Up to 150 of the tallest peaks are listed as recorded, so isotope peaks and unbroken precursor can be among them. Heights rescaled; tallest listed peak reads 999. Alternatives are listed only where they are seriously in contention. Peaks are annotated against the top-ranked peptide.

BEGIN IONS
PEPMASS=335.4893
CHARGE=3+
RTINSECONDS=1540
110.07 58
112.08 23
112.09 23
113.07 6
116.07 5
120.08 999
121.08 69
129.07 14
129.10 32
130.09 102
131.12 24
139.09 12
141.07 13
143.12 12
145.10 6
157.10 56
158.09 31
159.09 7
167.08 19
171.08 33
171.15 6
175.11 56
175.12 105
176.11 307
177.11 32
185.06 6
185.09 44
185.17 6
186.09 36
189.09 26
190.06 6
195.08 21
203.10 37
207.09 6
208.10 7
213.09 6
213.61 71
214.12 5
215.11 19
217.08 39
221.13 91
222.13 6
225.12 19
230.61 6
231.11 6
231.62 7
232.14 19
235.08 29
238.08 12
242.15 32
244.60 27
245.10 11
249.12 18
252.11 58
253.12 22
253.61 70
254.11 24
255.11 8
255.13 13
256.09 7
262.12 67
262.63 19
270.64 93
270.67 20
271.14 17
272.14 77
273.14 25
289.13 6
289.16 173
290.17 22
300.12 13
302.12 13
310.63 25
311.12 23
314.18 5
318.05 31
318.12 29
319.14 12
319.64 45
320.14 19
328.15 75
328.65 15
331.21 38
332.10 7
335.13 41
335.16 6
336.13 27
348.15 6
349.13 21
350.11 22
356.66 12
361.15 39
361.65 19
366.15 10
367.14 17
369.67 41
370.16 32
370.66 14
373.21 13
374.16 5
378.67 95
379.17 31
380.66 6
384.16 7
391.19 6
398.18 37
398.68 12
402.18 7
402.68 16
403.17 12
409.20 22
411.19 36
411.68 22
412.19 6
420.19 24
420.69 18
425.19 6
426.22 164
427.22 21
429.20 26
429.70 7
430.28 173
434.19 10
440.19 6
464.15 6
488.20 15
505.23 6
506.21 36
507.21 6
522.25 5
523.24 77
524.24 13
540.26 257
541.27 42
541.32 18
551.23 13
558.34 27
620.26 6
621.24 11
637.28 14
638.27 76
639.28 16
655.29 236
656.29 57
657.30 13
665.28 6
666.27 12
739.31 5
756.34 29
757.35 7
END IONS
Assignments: y1 = 175.12; y2 = 289.16; y3 = 426.22; y3 2+ = 213.61; y4 = 540.26; y4 2+ = 270.64; y5 = 655.29; y5 2+ = 328.15; y6 = 756.34; y6 2+ = 378.67; y7 2+ = 429.20; b2 = 249.12; y1-NH3 = 158.09; y2-NH3 = 272.14; y3-NH3 = 409.20; y4-H2O = 522.25; y4-NH3 = 523.24; y4-NH3 2+ = 262.12; y5-H2O = 637.28; y5-NH3 = 638.27; y5-H2O 2+ = 319.14; y5-NH3 2+ = 319.64; y6-NH3 = 739.31; y6-H2O 2+ = 369.67; y6-NH3 2+ = 370.16; y7-H2O 2+ = 420.19; b2-H2O = 231.11; a2 = 221.13; TT-CO internal = 175.11; TT-H2O internal = 185.09; TD-CO internal = 189.09; TT internal = 203.10; TD internal = 217.08; NH internal = 252.11; NHN internal = 366.15; DNH internal = 367.14; imm. H = 110.07; imm. R-NH3 = 112.09; imm. F = 120.08; imm. F M+1 = 121.08; y3 2+ M+1 = 214.12; a2 M+1 = 222.13; y4-NH3 2+ M+1 = 262.63; y4 2+ M+1 = 271.14; y2-NH3 M+1 = 273.14; y2 M+1 = 290.17; y5-NH3 2+ M+1 = 320.14; y5 2+ M+1 = 328.65; y6-NH3 2+ M+1 = 370.66; y6 2+ M+1 = 379.17; y3 M+1 = 427.22; y7 2+ M+1 = 429.70; y4-NH3 M+1 = 524.24; y4 M+1 = 541.27; y5-NH3 M+1 = 639.28; y5 M+1 = 656.29; y6 M+1 = 757.35
Peptide candidates:
* FTTDNHNR	near certain, 99%
Formula: C41H61N15O15
Cleavages seen: 7 of 7
Protein's organism: Homo sapiens
Observed mass: 1003.446 Da

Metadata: Source species: Homo sapiens. Fragmented by HCD.